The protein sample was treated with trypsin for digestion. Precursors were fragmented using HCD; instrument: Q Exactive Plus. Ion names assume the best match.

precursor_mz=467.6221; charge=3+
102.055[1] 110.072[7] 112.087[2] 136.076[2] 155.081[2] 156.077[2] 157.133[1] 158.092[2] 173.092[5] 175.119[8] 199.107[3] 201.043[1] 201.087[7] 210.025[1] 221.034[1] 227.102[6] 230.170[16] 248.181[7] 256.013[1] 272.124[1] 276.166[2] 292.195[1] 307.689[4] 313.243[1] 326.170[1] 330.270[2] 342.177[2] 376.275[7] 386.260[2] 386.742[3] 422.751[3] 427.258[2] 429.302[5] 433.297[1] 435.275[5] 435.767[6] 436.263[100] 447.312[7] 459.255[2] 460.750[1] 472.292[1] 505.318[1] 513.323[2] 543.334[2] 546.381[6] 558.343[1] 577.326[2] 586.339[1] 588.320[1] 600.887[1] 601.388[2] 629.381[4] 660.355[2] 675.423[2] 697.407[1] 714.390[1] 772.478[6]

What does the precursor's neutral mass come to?
It comes to 1399.844 Da, via (m/z − 1.00728) × 3.

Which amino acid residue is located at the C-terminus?
Lysine [K].

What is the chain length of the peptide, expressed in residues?
Peptide length = 9 residues.

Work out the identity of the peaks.
mz,ion
376.275,y1 +K(tmt)
447.312,y2 +A
546.381,y3 +V
675.423,y4 +E
772.478,y5 +P
386.742,y5²⁺
600.887,y7²⁺ +AK(tmt)
201.087,b2 +AE
272.124,b3 +A
629.381,b4 +K(tmt)
429.302,y2-H2O
173.092,a2
601.388,a4
102.055,immonium E
230.170,tag ion

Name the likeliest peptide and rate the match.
{"AEAK(tmt)PEVAK(tmt)": "secure"}

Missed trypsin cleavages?
None were missed.

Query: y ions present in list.
y1, y2, y3, y4, y5 and y7.

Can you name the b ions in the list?
b2, b3 and b4.